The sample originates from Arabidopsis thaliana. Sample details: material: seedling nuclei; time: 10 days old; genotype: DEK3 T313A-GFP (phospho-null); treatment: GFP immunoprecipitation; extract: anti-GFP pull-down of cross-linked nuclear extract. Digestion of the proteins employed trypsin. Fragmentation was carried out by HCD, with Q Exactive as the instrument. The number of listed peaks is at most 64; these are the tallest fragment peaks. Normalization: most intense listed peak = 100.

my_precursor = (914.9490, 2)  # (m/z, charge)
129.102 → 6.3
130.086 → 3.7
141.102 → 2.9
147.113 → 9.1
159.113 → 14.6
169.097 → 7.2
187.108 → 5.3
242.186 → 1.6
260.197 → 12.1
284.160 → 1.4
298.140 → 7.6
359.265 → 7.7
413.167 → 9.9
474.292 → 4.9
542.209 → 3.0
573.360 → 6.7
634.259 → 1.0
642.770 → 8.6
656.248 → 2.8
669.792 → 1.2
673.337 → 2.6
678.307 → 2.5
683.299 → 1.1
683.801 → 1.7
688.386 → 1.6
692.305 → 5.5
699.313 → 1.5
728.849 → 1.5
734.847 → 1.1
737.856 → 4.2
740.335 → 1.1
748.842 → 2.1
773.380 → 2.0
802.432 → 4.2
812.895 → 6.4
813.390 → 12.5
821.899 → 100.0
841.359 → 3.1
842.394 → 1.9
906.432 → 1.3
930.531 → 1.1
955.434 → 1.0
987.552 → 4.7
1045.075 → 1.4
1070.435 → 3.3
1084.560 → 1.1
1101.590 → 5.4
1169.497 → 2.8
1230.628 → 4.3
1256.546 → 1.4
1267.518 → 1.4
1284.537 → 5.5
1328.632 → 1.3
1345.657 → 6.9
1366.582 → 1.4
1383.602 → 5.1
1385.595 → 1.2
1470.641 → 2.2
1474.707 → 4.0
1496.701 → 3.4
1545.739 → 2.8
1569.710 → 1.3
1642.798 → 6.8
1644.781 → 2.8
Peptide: SVPAEDENGKNDVDVLK
Estimated probability: 99%
Chemical formula: C76H125N21O31
Calculated monoisotopic mass: 1827.8850 Da
Precursor error: -0.9 ppm
Matched intensity: 82%
Residues whose order the peaks leave open: S1-V2
Identified fragments:
147.113 y1+ +K
260.197 y2+ +L
359.265 y3+ +V
474.292 y4+ +D
573.360 y5+ +V
688.386 y6+ +D
802.432 y7+ +N
930.531 y8+ +K
987.552 y9+ +G
1101.590 y10+ +N
1230.628 y11+ +E
1345.657 y12+ +D
673.337 y12++
1474.707 y13+ +E
737.856 y13++
1545.739 y14+ +A
773.380 y14++
1642.798 y15+ +P
821.899 y15++
187.108 b2+ +SV
284.160 b3+ +P
1256.546 b12+
678.307 b13++ +V
1470.641 b14+ +D
1569.710 b15+ +V
129.102 y1-H2O+
130.086 y1-NH3+
242.186 y2-H2O+
1084.560 y10-NH3+
1328.632 y12-NH3+
728.849 y13-H2O++
812.895 y15-H2O++
813.390 y15-NH3++
169.097 b2-H2O+
669.792 b13-NH3++
159.113 a2+
906.432 parent-NH3++
298.140 internal PAE
413.167 internal PAED
542.209 internal PAEDE
656.248 internal PAEDEN